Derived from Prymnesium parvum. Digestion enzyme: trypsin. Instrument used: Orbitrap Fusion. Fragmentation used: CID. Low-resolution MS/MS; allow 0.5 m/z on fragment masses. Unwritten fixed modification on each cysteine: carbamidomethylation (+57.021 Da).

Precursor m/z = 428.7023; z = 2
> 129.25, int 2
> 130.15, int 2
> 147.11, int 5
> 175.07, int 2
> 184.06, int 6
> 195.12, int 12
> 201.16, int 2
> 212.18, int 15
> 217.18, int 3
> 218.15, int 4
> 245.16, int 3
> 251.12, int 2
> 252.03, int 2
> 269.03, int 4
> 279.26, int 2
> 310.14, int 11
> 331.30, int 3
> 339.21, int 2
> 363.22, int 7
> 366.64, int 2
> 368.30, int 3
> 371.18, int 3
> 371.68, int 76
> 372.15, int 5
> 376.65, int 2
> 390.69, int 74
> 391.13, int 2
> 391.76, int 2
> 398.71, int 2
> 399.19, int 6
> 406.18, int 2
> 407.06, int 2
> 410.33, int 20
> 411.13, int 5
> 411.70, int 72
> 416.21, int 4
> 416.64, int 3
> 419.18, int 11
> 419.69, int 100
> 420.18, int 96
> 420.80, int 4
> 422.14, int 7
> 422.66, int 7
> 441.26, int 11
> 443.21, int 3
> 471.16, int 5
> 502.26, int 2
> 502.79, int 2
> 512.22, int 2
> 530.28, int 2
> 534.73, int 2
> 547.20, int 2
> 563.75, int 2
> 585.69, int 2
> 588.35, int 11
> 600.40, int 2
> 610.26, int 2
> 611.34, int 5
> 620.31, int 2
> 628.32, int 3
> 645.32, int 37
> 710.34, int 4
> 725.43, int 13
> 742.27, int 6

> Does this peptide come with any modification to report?
None to report.

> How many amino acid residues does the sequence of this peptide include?
It contains 7 residues.

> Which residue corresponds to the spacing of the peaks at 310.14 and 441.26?
A difference of 131.12 is observed; it matches methionine (M), residue mass 131.04.

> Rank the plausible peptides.
#1 NPGFMYK, probability 99%

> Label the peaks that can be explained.
prec-H2O^2 at 419.69 | y6^2 at 371.68 | y5 at 645.32 | b2 at 212.18 | y6-NH3 at 725.43 | b2-NH3 at 195.12 | y3 at 441.26 | y2 at 310.14 | y4 at 588.35 | a2 at 184.06 | b4-NH3 at 399.19 | y6 at 742.27 | y1 at 147.11 | b6 at 710.34 | b4 at 416.21 | b3 at 269.03 | y5-NH3 at 628.32 | b5 at 547.20